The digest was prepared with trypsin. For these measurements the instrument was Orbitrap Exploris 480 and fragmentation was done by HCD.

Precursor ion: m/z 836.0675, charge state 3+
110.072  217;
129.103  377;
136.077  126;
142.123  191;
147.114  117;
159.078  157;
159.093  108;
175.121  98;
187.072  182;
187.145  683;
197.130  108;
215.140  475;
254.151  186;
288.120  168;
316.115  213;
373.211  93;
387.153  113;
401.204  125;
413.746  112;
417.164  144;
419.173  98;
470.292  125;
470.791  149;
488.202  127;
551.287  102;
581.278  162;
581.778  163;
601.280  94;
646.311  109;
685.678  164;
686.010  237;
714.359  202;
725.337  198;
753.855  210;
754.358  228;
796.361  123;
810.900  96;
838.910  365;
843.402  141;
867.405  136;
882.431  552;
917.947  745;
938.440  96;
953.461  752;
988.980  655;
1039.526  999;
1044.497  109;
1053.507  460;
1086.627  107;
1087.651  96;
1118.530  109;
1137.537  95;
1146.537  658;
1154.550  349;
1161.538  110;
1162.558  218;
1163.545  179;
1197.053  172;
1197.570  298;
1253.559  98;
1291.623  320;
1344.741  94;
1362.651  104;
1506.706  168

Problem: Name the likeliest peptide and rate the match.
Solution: {"LTGEEAAASGLGSAHDPVEYAAYAR": "confident, 99%"}

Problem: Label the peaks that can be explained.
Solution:
- 110.072: imm. H
- 136.077: imm. Y
- 159.078: internal TG
- 175.121: y1
- 187.072: internal GE
- 187.145: a2
- 197.130: b2-H2O
- 215.140: b2
- 254.151: b3-H2O
- 288.120: internal TGE
- 316.115: internal GEE
- 373.211: a4
- 387.153: internal GEEA
- 401.204: b4
- 417.164: internal TGEE
- 601.280: b6
- 646.311: y11++
- 714.359: y6
- 725.337: y13++
- 753.855: y14++
- 754.358: y14++ isotope
- 838.910: y16++
- 843.402: y7
- 882.431: y17++
- 917.947: y18++
- 953.461: y19++
- 988.980: y20++
- 1039.526: y9
- 1044.497: y21-H2O++
- 1053.507: y21++
- 1137.537: y10-NH3
- 1146.537: y23++
- 1154.550: y10
- 1197.053: y24++
- 1197.570: b14-H2O
- 1291.623: y11
- 1362.651: y12
- 1506.706: y14

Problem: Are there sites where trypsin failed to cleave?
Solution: The peptide contains none.